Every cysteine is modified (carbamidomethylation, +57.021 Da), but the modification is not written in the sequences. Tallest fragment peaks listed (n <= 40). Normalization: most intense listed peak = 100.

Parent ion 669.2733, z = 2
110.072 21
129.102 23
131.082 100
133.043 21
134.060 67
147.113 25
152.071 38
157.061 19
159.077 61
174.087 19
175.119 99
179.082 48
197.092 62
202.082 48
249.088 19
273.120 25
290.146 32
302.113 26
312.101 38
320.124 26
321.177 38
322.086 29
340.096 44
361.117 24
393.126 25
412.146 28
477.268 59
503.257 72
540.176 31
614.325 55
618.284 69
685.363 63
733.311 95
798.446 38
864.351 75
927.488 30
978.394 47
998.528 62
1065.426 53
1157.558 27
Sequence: SANSNMDDNVDR (confidence 0.99)
Mods: none; Molecular formula: C49H80N18O24S; Share of listed intensity explained: 46%; Cleavages seen: 9 of 11; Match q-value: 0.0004
Fragment matches:
- 131.082: a2
- 159.077: b2
- 174.087: NS-CO internal
- 175.119: y1
- 202.082: NS internal
- 273.120: b3
- 290.146: y2
- 361.117: NMD internal
- 503.257: y4
- 618.284: y5
- 733.311: y6
- 864.351: y7
- 978.394: y8
- 1065.426: y9

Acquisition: The study's record names Spodoptera frugiperda and Trichoplusia ni. Sample details: strain: Sf21; material: cells; extract: tryptic peptides, high pH reversed-phase prefractionated; method: MaxQuant Andromeda peak list, HCD FTMS. Proteolysis was carried out with trypsin. These are deconvoluted peaks, so an ion of higher charge, the precursor included, can appear at its 1+ m/z.